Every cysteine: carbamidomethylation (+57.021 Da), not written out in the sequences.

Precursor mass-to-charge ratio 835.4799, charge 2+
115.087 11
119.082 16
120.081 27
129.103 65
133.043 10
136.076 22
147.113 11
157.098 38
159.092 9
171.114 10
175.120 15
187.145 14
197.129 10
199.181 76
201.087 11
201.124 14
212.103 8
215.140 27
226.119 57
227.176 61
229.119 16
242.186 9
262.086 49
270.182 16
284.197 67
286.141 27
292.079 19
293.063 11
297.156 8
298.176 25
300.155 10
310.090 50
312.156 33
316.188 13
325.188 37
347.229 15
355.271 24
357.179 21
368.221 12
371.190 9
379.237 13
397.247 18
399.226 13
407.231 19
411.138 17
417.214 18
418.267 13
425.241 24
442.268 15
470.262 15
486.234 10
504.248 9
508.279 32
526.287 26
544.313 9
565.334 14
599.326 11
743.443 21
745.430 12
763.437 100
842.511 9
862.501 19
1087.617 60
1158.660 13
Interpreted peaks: immonium F (120.081) | y1-H2O (129.103) | y1 (147.113) | a2 (199.181) | b2 (227.176) | y2-H2O (242.186) | int LGV (270.182) | b3 (284.197) | int GVE (286.141) | int APQ (297.156) | int VPT (298.176) | int VEA (300.155) | int PQV (325.188) | y3 (347.229) | int GVEA (357.179) | int LGVE (399.226) | int PTFA (417.214) | y4 (418.267) | int PTFAS (504.248) | y10^2+ (544.313) | y5 (565.334) | y7-H2O (745.430) | y7 (763.437) | y8 (862.501) | y10 (1087.617) | y11 (1158.660)
Candidates, best first: {"LLGVEAPQVPTFASLK": "very strong"}
Modifications: none | Calculated mass: 1668.9451 Da | Precursor error: +0.1 ppm | Intensity explained: 51% | Bond coverage: 10 of 15 | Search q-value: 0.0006 | Precursor neutral mass: 1668.945 Da

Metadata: Proteolysis: trypsin. Fragmentation was carried out by HCD, with Q Exactive as the instrument.